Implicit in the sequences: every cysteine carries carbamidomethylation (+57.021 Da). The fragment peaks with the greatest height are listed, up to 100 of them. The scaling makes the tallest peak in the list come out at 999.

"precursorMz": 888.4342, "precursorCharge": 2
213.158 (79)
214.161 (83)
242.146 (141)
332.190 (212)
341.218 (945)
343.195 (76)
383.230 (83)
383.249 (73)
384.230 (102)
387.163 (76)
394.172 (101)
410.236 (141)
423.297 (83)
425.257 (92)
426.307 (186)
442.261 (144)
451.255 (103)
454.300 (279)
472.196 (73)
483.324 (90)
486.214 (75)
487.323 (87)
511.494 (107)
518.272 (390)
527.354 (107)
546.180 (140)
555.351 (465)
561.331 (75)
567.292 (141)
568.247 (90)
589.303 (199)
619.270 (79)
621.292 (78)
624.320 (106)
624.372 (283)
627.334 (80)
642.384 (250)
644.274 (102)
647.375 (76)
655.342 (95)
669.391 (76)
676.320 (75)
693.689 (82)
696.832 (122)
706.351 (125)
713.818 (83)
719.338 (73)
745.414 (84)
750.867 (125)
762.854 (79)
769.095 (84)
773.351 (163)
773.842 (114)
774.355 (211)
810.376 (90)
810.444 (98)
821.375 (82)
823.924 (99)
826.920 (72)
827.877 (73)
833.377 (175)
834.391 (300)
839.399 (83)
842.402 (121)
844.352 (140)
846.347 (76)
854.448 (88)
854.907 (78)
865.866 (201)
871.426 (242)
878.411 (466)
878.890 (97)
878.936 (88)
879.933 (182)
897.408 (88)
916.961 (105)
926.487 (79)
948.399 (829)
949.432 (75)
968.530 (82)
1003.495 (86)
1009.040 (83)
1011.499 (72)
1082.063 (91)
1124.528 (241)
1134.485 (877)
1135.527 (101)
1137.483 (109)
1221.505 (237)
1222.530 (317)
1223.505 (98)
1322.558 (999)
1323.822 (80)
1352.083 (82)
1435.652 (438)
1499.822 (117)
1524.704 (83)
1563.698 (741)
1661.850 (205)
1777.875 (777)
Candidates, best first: {"VLQLTSWDEDAWANK": 0.99}
Matched intensity: 48%
Bond coverage: 10 of 14
Peak identities: 332.190 y(3), 518.272 y(4), 589.303 y(5), 833.377 y(7), 948.399 y(8), 1134.485 y(9), 1221.505 y(10), 1322.558 y(11), 1435.652 y(12), 1563.698 y(13), 213.158 b(2), 341.218 b(3), 454.300 b(4), 555.351 b(5), 642.384 b(6), 773.351 y(13)-H2O++, 773.842 y(13)-NH3++, 624.372 b(6)-H2O, 810.444 b(7)-H2O, 426.307 a(4), 527.354 a(5), 879.933 precursor-NH3++, 343.195 QLT internal, 546.180 WDED internal

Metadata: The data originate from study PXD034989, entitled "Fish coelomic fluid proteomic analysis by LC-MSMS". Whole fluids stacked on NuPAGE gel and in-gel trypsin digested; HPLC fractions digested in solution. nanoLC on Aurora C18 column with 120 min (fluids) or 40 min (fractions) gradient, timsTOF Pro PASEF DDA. Digest: trypsin. Recorded on timsTOF Pro.